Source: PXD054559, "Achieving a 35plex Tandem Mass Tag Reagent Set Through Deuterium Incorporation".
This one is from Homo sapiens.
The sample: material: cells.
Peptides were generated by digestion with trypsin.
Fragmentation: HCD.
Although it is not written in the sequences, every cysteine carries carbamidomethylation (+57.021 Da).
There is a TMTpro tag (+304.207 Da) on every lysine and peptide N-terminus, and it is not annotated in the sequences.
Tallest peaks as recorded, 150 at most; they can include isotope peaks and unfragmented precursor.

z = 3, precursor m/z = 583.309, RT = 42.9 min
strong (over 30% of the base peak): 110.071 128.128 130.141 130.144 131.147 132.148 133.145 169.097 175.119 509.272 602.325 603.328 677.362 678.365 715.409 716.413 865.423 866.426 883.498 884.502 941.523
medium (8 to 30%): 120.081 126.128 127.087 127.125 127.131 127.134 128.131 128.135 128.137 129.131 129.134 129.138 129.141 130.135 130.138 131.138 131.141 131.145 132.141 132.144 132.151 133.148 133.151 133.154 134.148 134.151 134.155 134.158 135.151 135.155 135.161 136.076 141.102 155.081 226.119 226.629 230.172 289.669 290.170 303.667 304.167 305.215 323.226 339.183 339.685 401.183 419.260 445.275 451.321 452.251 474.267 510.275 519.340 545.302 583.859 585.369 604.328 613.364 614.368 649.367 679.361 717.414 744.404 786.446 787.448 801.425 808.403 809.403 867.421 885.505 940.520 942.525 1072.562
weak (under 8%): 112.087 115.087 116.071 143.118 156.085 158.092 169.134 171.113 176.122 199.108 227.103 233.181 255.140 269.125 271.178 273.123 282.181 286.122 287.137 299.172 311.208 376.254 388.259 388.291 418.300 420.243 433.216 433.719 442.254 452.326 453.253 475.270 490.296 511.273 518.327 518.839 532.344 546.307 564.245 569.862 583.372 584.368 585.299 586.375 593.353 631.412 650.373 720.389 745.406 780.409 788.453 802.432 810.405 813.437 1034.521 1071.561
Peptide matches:
1. M(ox)GPAMGPALGAGIER [0.99]
Mods: oxidation on M1; Chemical formula: C68[13C]7H127N19[15N]2O22S2; Monoisotopic mass: 1746.9082 Da; Bonds covered: 11 of 14; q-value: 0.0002; Protein match: Heterogeneous nuclear ribonucleoprotein M (HNRNPM, P52272); Protein's organism: Homo sapiens
Peaks accounted for: 175.119 y1; 474.267 y4; 545.302 y5; 602.325 y6; 715.409 y7; 786.446 y8; 883.498 y9; 442.254 y9^2+; 940.520 y10; 1071.561 y11; 452.251 b1; 509.272 b2; 677.362 b4; 808.403 b5; 865.423 b6; 158.092 y1-NH3; 287.137 y2-NH3; 585.299 y6-NH3; 445.275 b2-CH4SO; 613.364 b4-CH4SO; 744.404 b5-CH4SO; 801.425 b6-CH4SO; 649.367 a4; 780.409 a5; 127.087 int(GP-CO); 141.102 int(PA-CO); 143.118 int(LG-CO); 155.081 int(GP); 169.097 int(PA); 171.113 int(LG); 226.119 int(GPA); 282.181 int(PAL); 286.122 int(MGP); 299.172 int(LGAG); 112.087 imm(R-NH3); 305.215 whole tag; 126.128 reporter ion; 127.125 reporter ion; 127.131 reporter ion; 127.134 reporter ion; 128.128 reporter ion; 128.131 reporter ion; 128.135 reporter ion; 128.137 reporter ion; 129.131 reporter ion; 129.134 reporter ion; 129.138 reporter ion; 129.141 reporter ion; 130.135 reporter ion; 130.138 reporter ion; 130.141 reporter ion; 130.144 reporter ion; 131.138 reporter ion; 131.141 reporter ion; 131.145 reporter ion; 131.147 reporter ion; 132.141 reporter ion; 132.144 reporter ion; 132.148 reporter ion; 132.151 reporter ion; 133.145 reporter ion; 133.148 reporter ion; 133.151 reporter ion; 133.154 reporter ion; 134.148 reporter ion; 134.151 reporter ion; 134.155 reporter ion; 134.158 reporter ion; 135.151 reporter ion; 135.155 reporter ion; 135.161 reporter ion; 156.085 int(GP) M+1; 176.122 y1 M+1; 453.253 b1 M+1; 475.270 y4 M+1; 510.275 b2 M+1; 546.307 y5 M+1; 603.328 y6 M+1; 604.328 y6 M+2; 614.368 b4-CH4SO M+1; 650.373 a4 M+1; 678.365 b4 M+1; 716.413 y7 M+1; 717.414 y7 M+2; 745.406 b5-CH4SO M+1; 787.448 y8 M+1; 788.453 y8 M+2; 802.432 b6-CH4SO M+1; 809.403 b5 M+1; 810.405 b5 M+2; 866.426 b6 M+1